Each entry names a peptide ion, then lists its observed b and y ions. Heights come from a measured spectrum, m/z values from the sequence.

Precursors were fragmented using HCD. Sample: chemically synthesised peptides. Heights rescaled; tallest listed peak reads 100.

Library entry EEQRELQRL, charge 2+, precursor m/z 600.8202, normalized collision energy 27
(471.778 | 100)[y7(2+)] (535.273 | 35)[b8(2+)] (536.299 | 32)[y8(2+)] (529.346 | 13)[y4] (658.388 | 11)[y5] (672.295 | 8)[b5]
(913.437 | 8)[b7] (416.262 | 6)[y3] (288.203 | 5)[y2] (785.379 | 5)[b6] (543.252 | 4)[b4] (259.092 | 2)[b2]
(132.102 | 1)[y1]

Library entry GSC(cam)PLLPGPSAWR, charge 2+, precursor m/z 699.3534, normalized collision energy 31
(770.394 | 100)[y7] (1093.615 | 19)[y10] (883.478 | 9)[y8] (515.228 | 5)[b5] (628.312 | 5)[b6] (305.091 | 4)[b3]
(175.119 | 3)[y1] (547.311 | 3)[y10(2+)] (673.342 | 3)[y6] (385.701 | 2)[y7(2+)] (402.144 | 2)[b4] (442.243 | 2)[y8(2+)]
(616.320 | 2)[y5] (996.562 | 2)[y9] (627.327 | 1)[y11(2+)]

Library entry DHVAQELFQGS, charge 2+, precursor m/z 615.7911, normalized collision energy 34
(680.300 | 100)[b6] (793.384 | 77)[b7] (352.162 | 46)[b3] (253.093 | 43)[b2] (276.132 | 33)[b5(2+)] (551.257 | 30)[b5]
(423.199 | 28)[b4] (106.050 | 20)[y1] (940.452 | 18)[b8] (163.071 | 14)[y2] (291.130 | 14)[y3] (340.654 | 10)[b6(2+)]
(397.196 | 6)[b7(2+)] (438.198 | 3)[y4] (1068.511 | 3)[b9] (563.270 | 2)[b10(2+)]

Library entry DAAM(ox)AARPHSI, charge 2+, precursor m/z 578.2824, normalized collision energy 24
(485.250 | 100)[y9(2+)] (512.735 | 91)[b10(2+)] (469.219 | 87)[b9(2+)] (453.246 | 72)[y4] (703.319 | 70)[b7] (751.421 | 52)[y7]
(449.732 | 48)[y8(2+)] (520.769 | 39)[y10(2+)] (680.384 | 39)[y6] (258.108 | 37)[b3] (405.144 | 33)[b4] (609.347 | 30)[y5]
(898.456 | 26)[y8] (187.071 | 24)[b2] (219.134 | 24)[y2] (476.181 | 15)[b5] (937.431 | 15)[b9] (547.218 | 11)[b6]
(969.493 | 7)[y9] (356.193 | 6)[y3] (800.372 | 4)[b8]

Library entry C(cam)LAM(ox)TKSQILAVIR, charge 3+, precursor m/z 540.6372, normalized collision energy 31
(673.895 | 100)[y12(2+)] (571.393 | 93)[y5] (458.309 | 89)[y4] (899.567 | 48)[y8] (274.122 | 41)[b2] (684.477 | 36)[y6]
(638.376 | 26)[y11(2+)] (387.271 | 25)[y3] (175.119 | 21)[y1] (345.159 | 19)[b3] (564.859 | 16)[y10(2+)] (936.428 | 16)[b8]
(514.335 | 14)[y9(2+)] (730.437 | 12)[y13(2+)] (812.535 | 12)[y7] (288.203 | 11)[y2] (468.717 | 10)[b8(2+)] (1027.662 | 4)[y9]
(1128.710 | 4)[y10] (492.194 | 3)[b4] (593.242 | 3)[b5]

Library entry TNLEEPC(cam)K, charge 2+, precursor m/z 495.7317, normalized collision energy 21
(775.365 | 100)[y6] (216.098 | 82)[b2] (662.281 | 66)[y5] (533.239 | 42)[y4] (404.196 | 38)[y3] (329.182 | 20)[b3]
(445.208 | 8)[y7(2+)] (889.408 | 8)[y7] (147.113 | 7)[y1] (388.186 | 7)[y6(2+)] (458.225 | 7)[b4] (587.267 | 7)[b5]
(844.351 | 3)[b7] (307.143 | 2)[y2]

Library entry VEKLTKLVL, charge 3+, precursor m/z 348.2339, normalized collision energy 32
(132.102 | 100)[y1] (470.297 | 25)[b4] (231.170 | 23)[y2] (229.118 | 21)[b2] (472.349 | 16)[y4] (573.397 | 16)[y5]
(699.440 | 14)[b6] (812.524 | 13)[b7] (571.345 | 12)[b5] (686.481 | 11)[y6] (357.213 | 9)[b3] (407.792 | 5)[y7(2+)]
(406.766 | 4)[b7(2+)] (350.224 | 3)[b6(2+)]